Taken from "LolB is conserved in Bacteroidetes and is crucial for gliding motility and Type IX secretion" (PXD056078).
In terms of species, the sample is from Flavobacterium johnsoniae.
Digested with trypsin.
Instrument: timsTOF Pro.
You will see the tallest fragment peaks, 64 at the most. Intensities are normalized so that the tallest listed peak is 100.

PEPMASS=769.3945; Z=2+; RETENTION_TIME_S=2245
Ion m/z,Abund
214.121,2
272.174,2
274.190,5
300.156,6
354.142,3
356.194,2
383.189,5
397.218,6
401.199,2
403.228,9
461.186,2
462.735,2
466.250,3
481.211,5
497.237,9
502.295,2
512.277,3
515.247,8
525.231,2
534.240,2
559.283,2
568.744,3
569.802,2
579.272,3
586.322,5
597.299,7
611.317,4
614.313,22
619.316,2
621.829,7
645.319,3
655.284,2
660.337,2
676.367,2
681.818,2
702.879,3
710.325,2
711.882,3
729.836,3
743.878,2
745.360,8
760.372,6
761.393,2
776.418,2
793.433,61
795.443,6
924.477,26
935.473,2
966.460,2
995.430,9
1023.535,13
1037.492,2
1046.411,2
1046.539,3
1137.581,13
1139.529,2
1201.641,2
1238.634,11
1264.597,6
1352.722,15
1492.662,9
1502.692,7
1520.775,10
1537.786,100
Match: DALTNVMPH[Carbamidomethyl]VEVR
Reliability: leaning
Measured neutral mass: 1536.774 Da
Assigned peaks: y2 +VR (274.190), y3 +E (403.228), y4 +V (502.295), y6 +PH[Carbamidomethyl] (793.433), y6^2+ (397.218), y7 +M (924.477), y7^2+ (462.735), y8 +V (1023.535), y8^2+ (512.277), y9 +N (1137.581), y10 +T (1238.634), y11^2+ +L (676.367), y12^2+ +A (711.882), b3 +DAL (300.156), b4 +T (401.199), b5 +N (515.247), b6 +V (614.313), b7 +M (745.360), b11 (1264.597), y6-NH3 (776.418), y10-NH3^2+ (611.317), y12-H2O^2+ (702.879), b4-H2O (383.189), b5-H2O (497.237), b6-NH3 (597.299), b10-H2O^2+ (559.283), a6 (586.322), precursor (1537.786), internal NV (214.121)